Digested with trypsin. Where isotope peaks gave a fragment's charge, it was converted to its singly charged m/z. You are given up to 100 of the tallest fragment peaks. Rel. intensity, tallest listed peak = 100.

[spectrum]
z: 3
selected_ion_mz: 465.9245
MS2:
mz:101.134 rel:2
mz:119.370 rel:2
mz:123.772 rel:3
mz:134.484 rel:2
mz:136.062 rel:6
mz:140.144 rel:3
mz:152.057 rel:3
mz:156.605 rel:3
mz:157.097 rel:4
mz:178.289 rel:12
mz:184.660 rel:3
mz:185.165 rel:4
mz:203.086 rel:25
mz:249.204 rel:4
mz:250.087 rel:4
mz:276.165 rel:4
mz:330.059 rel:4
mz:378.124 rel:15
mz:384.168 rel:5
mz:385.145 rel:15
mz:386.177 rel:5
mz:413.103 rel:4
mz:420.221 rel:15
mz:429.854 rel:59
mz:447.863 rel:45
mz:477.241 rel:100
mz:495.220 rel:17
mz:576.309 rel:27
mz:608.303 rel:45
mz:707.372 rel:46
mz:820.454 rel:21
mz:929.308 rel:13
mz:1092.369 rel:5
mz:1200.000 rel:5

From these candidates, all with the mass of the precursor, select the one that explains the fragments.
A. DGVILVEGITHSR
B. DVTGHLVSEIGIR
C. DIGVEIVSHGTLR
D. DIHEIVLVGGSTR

Option: D; peptide: DIHEIVLVGGSTR.

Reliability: 99%
Marked peaks: [(276.165, "y2"), (420.221, "y4"), (477.241, "y5"), (576.309, "y6"), (495.220, "b4"), (608.303, "b5"), (707.372, "b6"), (820.454, "b7"), (157.097, "int(VG)")]